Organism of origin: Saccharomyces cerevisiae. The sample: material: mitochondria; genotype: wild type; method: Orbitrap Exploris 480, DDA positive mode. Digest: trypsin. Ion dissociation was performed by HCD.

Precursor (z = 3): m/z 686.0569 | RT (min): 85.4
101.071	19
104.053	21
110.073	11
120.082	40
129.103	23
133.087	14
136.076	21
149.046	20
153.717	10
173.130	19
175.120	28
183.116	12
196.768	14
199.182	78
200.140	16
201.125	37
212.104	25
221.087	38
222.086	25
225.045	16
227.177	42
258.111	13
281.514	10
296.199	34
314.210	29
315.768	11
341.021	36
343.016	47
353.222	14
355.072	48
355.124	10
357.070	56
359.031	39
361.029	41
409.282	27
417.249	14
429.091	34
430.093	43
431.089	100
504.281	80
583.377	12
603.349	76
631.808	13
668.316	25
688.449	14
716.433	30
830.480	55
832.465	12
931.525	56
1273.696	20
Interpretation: IISILGVSPNMTNLVSIER
Confidence: 0.99
Modified residues: none
Elemental formula: C90H158N24O28S
Explained intensity: 37%
Backbone bonds with an ion: 9 of 18
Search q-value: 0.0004
Organism: Saccharomyces cerevisiae
Observed mass: 2055.149 Da
Residues the ladder does not order: I4-M11, I17-E18
Assignments: 175.12 is y1, 417.25 is y3, 504.28 is y4, 603.35 is y5, 716.43 is y6, 830.48 is y7, 931.53 is y8, 227.18 is b2, 314.21 is b3, 296.20 is b3-H2O, 409.28 is b4-H2O, 199.18 is a2, 104.05 is immonium M